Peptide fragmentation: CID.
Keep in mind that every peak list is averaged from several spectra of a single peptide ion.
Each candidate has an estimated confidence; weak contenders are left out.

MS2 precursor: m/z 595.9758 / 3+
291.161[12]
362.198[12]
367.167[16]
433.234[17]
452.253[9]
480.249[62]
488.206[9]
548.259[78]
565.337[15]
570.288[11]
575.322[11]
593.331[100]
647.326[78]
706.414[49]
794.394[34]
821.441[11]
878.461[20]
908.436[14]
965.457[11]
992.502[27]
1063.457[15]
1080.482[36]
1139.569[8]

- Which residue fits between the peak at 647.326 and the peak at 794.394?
  That is a gap of 147.068, so it matches phenylalanine (F) (residue mass 147.068).

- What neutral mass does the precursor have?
  Neutral mass = 3 × (m/z − 1.00728) = 1784.906 Da.

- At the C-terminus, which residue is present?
  K, lysine.

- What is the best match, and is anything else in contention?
  HTQLLIN[Deamidated]GNFVDAASGK
Certainty: 0.99

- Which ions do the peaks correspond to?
  291.161 [y3], 362.198 [y4], 433.234 [y5], 548.259 [y6], 647.326 [y7], 794.394 [y8], 908.436 [y9], 965.457 [y10], 1080.482 [y11], 367.167 [b3], 480.249 [b4], 593.331 [b5], 706.414 [b6], 821.441 [b7], 878.461 [b8], 992.502 [b9], 1139.569 [b10], 570.288 [b10^2], 1063.457 [y11-NH3], 575.322 [b5-H2O], 452.253 [a4], 565.337 [a5]